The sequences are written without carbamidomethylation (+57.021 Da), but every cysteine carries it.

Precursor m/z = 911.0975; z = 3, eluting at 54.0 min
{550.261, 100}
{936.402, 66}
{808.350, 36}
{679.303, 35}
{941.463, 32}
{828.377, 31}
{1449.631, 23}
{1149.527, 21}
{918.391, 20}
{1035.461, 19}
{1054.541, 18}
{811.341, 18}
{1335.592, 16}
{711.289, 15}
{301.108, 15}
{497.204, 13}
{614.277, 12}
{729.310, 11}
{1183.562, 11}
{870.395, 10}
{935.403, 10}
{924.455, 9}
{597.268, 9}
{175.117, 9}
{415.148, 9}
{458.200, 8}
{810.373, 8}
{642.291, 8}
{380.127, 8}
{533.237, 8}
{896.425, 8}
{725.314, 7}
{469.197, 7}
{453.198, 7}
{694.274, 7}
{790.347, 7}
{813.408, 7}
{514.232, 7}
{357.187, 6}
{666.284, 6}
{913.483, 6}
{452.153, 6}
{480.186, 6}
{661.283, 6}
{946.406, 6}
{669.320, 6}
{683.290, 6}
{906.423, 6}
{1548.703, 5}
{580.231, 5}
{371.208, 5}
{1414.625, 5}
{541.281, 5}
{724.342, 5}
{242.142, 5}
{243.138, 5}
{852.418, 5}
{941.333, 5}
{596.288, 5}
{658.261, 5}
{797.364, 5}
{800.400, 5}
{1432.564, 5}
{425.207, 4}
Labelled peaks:
ion	m/z
y1 +R	175.117
y4 +PYD	550.261
y5 +E	679.303
y6 +E	808.350
y7 +Q	936.402
y8 +V	1035.461
y9 +N	1149.527
y11 +GE	1335.592
y12 +N	1449.631
y12 2+	725.314
y13 +V	1548.703
b6	614.277
b7 +D	729.310
b8 +V	828.377
b9 +I	941.463
b10 +I	1054.541
b11 +E	1183.562
y4-NH3	533.237
y5-H2O	661.283
y6-H2O	790.347
y7-H2O	918.391
b7-H2O	711.289
b8-H2O	810.373
b8-NH3	811.341
Proposed peptide: AGLENEDVIIEVNGENVQEEPYDR 99%
Mods: none | Precursor error: +3.2 ppm | Observed mass: 2730.271 Da

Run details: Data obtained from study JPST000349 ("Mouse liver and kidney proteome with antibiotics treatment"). The origin of the sample is Mus musculus. The sample: material: kidney. Cleavage enzyme: trypsin. The peptides were measured on TripleTOF 5600.